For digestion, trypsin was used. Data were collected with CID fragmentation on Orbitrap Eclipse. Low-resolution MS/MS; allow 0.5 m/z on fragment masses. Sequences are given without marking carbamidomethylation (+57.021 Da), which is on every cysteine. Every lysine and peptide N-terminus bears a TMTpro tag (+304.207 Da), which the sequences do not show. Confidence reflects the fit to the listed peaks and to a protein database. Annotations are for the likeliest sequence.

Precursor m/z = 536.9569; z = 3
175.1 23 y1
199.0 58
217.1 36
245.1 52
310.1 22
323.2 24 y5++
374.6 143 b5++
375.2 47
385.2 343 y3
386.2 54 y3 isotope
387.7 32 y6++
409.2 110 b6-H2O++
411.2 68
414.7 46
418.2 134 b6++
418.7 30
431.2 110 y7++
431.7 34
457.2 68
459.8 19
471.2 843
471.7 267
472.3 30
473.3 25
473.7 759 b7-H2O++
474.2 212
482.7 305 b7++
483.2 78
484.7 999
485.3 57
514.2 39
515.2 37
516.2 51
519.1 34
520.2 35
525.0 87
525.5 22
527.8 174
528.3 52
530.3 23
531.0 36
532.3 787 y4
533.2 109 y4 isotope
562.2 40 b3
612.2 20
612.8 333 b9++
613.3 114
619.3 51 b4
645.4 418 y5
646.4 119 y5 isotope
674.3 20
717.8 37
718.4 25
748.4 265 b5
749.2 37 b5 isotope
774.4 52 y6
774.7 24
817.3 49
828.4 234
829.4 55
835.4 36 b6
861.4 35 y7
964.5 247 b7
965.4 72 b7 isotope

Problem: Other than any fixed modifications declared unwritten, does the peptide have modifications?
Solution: No modification to report.

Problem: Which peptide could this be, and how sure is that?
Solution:
#1 ADAGESEIFPIR: 99%

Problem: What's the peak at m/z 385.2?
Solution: The m/z 385.2 peak is y3, meaning the last 3 residues (PIR), charge 1+.

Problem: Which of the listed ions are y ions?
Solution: y1, y3, y4, y5, y6 and y7.

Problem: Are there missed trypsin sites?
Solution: No, none.